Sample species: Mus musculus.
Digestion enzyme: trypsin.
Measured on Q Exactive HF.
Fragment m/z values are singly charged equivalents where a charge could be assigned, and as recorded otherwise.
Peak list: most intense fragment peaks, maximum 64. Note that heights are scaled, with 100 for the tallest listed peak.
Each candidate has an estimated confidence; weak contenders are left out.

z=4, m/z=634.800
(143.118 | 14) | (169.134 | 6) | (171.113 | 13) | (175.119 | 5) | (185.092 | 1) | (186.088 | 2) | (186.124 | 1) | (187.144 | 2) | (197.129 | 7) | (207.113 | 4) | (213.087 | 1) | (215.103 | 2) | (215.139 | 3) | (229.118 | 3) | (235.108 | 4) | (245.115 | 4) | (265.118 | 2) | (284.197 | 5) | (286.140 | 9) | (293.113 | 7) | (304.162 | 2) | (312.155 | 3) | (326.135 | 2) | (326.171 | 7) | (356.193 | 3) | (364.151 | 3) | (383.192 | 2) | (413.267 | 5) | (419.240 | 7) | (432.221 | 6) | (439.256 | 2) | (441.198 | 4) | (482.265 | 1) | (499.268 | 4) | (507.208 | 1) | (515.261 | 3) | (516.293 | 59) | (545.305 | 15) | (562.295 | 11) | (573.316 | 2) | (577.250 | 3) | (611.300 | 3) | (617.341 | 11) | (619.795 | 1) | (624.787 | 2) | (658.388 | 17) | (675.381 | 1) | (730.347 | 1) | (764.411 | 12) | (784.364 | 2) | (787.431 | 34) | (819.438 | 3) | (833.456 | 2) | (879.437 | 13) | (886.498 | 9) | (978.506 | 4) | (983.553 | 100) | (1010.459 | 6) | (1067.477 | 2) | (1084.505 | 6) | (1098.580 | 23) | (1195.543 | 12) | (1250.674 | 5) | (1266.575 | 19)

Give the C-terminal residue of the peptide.
R, that is, arginine.

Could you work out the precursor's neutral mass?
Take the m/z, subtract 1.00728, multiply what remains by 4, and you get 2535.171 Da.

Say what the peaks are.
y4 516.293, b12 1266.575, y7 879.437, b11 1195.543, y6 764.411, y5 617.341, b2-H2O 197.129, y3 419.240, b9 1010.459, y1 175.119, y4-NH3 499.268, y8 978.506, b2 215.139, b4 515.261, int. AYE 364.151, b10 1067.477, b12-H2O^2 624.787, b7 784.364, a2 187.144, int. YEVD 507.208

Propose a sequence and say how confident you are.
ITYHPDGPEGQAYEVDFTPPFR [very strong]